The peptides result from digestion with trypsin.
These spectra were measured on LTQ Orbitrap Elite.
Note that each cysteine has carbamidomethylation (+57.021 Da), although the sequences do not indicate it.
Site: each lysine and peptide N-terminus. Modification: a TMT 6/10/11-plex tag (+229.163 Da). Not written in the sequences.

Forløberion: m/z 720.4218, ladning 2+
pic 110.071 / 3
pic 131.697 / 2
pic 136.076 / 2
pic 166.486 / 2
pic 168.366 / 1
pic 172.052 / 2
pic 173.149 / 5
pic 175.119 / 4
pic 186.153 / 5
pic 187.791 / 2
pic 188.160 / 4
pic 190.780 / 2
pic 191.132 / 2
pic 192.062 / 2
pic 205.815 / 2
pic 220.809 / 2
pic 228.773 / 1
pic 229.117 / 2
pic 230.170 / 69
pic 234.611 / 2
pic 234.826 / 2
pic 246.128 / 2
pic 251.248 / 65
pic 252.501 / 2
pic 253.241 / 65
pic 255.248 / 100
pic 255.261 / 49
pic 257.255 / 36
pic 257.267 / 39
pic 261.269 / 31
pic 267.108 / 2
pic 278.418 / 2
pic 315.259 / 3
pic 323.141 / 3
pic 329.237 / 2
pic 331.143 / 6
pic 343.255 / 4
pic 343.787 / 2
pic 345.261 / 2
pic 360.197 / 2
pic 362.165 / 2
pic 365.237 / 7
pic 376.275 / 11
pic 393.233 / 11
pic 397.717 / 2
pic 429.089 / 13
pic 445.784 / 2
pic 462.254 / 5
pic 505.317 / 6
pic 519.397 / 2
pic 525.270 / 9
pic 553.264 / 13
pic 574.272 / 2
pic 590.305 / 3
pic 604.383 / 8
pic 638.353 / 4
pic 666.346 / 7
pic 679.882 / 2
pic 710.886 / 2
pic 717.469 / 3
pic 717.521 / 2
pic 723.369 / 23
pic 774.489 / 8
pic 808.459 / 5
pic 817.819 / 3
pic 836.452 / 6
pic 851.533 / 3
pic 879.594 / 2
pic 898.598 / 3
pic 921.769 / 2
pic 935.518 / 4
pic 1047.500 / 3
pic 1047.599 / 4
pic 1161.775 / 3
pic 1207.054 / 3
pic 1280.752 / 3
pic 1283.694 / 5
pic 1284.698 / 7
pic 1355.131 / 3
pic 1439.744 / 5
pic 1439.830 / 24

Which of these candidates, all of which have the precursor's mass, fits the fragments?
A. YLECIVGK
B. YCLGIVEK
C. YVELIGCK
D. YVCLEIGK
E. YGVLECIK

Answer: B

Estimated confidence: 0.99
Fragment matches:
y1: 376.275
y2: 505.317
y3: 604.383
y4: 717.469
y5: 774.489
y7: 1047.599
b1: 393.233
b2: 553.264
b3: 666.346
b4: 723.369
b5: 836.452
b6: 935.518
a1: 365.237
a2: 525.270
a3: 638.353
a5: 808.459
prec: 1439.830
immonium Y: 136.076
intact tag: 230.170